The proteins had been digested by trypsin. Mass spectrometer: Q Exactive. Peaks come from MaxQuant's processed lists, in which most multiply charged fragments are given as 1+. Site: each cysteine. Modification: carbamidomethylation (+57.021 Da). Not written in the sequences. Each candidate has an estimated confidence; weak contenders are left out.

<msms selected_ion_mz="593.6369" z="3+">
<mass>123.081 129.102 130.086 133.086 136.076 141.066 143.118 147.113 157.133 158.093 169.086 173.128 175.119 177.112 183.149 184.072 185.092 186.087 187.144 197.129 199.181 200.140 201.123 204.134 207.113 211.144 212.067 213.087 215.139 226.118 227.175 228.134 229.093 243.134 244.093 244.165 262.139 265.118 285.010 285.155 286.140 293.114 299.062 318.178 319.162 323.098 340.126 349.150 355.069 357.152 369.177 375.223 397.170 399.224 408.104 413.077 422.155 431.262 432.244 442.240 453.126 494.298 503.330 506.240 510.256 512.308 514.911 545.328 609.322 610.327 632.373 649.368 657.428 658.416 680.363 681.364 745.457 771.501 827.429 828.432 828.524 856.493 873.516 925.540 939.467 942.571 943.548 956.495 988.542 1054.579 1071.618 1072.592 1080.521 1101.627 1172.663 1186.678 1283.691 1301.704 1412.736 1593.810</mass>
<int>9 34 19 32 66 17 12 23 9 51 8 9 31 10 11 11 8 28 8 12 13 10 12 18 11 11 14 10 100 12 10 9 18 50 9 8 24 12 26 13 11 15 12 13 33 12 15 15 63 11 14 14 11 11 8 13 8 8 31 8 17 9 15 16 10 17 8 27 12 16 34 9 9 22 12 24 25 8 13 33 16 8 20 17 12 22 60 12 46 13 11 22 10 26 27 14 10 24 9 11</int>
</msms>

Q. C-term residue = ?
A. Arginine, R.

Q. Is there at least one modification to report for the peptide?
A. No, nothing to report.

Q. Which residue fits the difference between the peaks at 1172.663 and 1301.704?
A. The match is glutamate (E): gap 129.041, residue mass 129.043.

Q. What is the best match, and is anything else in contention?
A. NAYEEALDQLETVKR [99%]

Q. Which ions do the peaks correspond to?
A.
136.08 immonium Y
158.09 a2
175.12 y1
186.09 b2
349.15 b3
422.16 internal-YEE
503.33 y4
632.37 y5
745.46 y6
856.49 y7-NH3
873.52 y7
988.54 y8
1101.63 y9
1172.66 y10
1283.69 y11-H2O
1301.70 y11
1412.74 y12-H2O
1593.81 y13

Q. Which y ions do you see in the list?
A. y1, y4, y5, y6, y7, y8, y9, y10, y11 and y13.

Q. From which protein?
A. Myosin-3 (MYH3, P11055, Homo sapiens), residues 1487 to 1501; it is shared, with other genes numbering 1.